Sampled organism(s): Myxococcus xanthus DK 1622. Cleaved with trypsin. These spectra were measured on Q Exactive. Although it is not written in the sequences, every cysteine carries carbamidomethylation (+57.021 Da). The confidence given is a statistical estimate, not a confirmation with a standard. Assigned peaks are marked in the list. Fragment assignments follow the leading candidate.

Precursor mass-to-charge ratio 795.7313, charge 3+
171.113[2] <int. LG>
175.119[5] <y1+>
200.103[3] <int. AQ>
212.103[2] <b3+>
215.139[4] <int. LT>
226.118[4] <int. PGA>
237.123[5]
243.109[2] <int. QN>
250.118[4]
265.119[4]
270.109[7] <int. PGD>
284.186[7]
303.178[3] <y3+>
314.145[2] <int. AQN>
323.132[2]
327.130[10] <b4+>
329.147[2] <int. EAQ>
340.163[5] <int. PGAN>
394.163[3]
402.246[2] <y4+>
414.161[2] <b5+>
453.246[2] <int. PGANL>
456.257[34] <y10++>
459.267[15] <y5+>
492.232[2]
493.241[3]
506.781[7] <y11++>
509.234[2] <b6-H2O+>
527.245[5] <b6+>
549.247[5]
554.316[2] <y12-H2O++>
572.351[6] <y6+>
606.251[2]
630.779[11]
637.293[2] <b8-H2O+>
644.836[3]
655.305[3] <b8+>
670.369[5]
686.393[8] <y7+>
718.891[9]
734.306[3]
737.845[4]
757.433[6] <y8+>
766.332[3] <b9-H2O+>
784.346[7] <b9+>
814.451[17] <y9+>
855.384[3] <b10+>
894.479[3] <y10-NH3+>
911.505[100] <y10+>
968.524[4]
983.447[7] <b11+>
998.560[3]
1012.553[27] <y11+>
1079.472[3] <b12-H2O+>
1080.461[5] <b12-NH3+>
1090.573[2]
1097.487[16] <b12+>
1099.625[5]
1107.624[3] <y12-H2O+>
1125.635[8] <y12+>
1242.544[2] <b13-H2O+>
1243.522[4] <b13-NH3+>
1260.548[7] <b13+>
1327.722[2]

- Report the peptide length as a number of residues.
  25 residues in total.

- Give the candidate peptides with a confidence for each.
  GPGDSLGAEAQNYLTPGANLGVGAR - confident